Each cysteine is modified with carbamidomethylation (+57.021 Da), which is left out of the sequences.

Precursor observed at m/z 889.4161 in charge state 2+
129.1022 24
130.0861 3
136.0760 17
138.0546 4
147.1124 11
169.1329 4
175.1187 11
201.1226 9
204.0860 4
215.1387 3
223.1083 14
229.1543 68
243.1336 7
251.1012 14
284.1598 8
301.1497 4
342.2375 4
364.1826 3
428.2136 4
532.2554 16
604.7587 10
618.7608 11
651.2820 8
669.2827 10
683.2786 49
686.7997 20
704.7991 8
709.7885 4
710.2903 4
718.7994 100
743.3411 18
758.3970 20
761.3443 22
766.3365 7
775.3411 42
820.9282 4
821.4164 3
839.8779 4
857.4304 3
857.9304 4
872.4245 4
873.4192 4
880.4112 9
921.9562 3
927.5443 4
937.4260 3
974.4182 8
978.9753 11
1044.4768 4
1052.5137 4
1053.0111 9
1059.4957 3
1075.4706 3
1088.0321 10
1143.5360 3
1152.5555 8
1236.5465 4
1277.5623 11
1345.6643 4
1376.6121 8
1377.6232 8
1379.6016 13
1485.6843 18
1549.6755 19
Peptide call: KGDTFSCM[+15.9949]VGHEALPL (0.80); none of these (0.20)
Neutral mass: 1776.818 Da
What each peak is:
mz,ion
229.1543,y2
301.1497,b3
342.2375,y3
618.7608,b11^2
683.2786,b12^2
709.7885,b13-18^2
710.2903,b13-17^2
718.7994,b13^2
766.3365,b14-18^2
775.3411,b14^2
880.4112,precursor-18^2
1485.6843,b14-64
1549.6755,b14

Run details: Protein digestion was performed with trypsin.